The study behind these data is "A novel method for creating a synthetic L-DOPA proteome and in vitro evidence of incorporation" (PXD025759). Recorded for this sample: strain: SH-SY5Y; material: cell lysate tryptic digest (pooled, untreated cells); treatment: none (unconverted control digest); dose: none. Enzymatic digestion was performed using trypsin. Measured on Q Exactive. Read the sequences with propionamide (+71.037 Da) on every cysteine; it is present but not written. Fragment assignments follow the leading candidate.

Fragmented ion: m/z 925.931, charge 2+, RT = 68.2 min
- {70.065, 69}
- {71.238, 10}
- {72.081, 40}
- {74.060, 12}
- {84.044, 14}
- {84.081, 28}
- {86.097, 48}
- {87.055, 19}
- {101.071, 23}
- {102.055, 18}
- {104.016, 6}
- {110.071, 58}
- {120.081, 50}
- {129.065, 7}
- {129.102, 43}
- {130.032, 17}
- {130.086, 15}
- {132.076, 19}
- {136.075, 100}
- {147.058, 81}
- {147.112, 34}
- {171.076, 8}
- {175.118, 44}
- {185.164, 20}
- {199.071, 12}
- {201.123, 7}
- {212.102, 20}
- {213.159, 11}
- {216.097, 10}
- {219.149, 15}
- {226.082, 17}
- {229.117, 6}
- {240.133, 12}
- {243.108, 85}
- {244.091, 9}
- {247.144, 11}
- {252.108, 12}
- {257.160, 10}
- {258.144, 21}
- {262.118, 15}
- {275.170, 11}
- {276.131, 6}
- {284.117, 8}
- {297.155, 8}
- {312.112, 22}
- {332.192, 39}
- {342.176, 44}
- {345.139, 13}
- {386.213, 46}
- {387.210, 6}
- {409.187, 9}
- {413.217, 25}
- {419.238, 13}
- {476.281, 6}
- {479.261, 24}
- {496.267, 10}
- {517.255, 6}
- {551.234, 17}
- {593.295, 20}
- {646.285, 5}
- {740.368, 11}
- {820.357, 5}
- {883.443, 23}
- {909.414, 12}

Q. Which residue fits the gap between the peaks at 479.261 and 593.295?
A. Spacing 114.034 -> asparagine (N), residue mass 114.043.

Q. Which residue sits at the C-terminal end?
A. K = lysine.

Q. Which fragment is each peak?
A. 110.071 -> imm H, 120.081 -> imm F, 86.097 -> imm L/I, 129.102 -> y1-H2O, 72.081 -> imm V, 332.192 -> y3, 147.112 -> y1, 84.081 -> imm K-NH3, 479.261 -> y4, 101.071 -> imm Q, 258.144 -> y2-NH3, 593.295 -> y5, 185.164 -> a2, 87.055 -> imm N, 102.055 -> imm E, 130.086 -> y1-NH3, 84.044 -> imm E-H2O, 275.170 -> y2, 213.159 -> b2, 740.368 -> y6, 257.160 -> y2-H2O, 409.187 -> internal FNF, 387.210 -> b3

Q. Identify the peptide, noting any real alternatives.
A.
#1 VLCHNCAVEFNFGQK, probability 90%

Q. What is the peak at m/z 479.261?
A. The peak at m/z 479.261 is the ion y4, which here means the last 4 residues (FGQK), charge 1+.